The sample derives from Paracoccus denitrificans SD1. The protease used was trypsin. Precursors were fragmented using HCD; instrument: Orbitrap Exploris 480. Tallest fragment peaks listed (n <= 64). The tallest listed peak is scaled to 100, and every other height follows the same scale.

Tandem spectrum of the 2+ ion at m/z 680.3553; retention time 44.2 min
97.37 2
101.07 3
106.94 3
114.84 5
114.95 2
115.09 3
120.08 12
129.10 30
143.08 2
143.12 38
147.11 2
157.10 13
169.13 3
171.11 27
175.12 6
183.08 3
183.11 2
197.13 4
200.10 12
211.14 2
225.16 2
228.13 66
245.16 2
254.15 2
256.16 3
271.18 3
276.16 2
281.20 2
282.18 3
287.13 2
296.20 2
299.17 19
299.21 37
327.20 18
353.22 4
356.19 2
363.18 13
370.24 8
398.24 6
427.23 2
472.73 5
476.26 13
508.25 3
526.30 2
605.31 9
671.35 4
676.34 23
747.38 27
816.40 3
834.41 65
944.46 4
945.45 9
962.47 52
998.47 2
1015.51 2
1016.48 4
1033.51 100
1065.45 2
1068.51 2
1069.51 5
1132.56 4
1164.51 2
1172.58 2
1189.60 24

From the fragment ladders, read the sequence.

Precursor: m/z 680.3553; charge: 2+; neutral mass: 1358.696 Da.

y series read C-terminus first; origin at water plus a proton (19.018):
y1 175.12: +156.10 = R
y3 363.18: +188.06 = possibly G + M, or S + T
y4 476.26: +113.08 = L/I
y5 605.31: +129.05 = E
y6 676.34: +71.03 = A
y7 747.38: +71.04 = A
y8 834.41: +87.03 = S
y9 962.47: +128.06 = Q
y10 1033.51: +71.04 = A
y? 1189.60: +156.09 = possibly R, or G + V
What is left from the last y ion to MH+: 170.10 = possibly A + V, or G + L/I

For the b series, read from the N-terminus and start from a proton (1.007):
b2 171.11: +170.10 = possibly A + V, or G + L/I
b3 228.13: +57.02 = G
b4 327.20: +99.07 = V
b5 398.24: +71.04 = A
b6 526.30: +128.06 = Q

Putting the steps together: [gap 170.10]GVAQSAAEL[gap 188.06]R. This is not a full sequence. Each L may be isoleucine.

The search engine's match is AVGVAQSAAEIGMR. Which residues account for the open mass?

170.10 = AV (calculated 170.106)
188.06 = GM (calculated 188.062)
Whole peptide: calculated 1358.698 Da, measured 1358.696.

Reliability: 99%
Fragment annotation:
ion	m/z
Q immonium	101.07
int(AA-CO)	115.09
int(VG-CO)	129.10
int(AA)	143.08
a2	143.12
int(VG)	157.10
b2	171.11
y1	175.12
int(AQ)	200.10
b3	228.13
int(VGV)	256.16
int(AQS)	287.13
int(VAQ)	299.17
a4	299.21
b4	327.20
int(GVAQ)	356.19
y3	363.18
a5	370.24
b5	398.24
y9-H2O²⁺	472.73
y4	476.26
y10-H2O²⁺	508.25
b6	526.30
y5	605.31
precursor-H2O²⁺	671.35
y6	676.34
y7	747.38
y8-H2O	816.40
y8	834.41
y9-H2O	944.46
y9-NH3	945.45
y9	962.47
y10-H2O	1015.51
y10-NH3	1016.48
y10	1033.51
y12-NH3	1172.58
y12	1189.60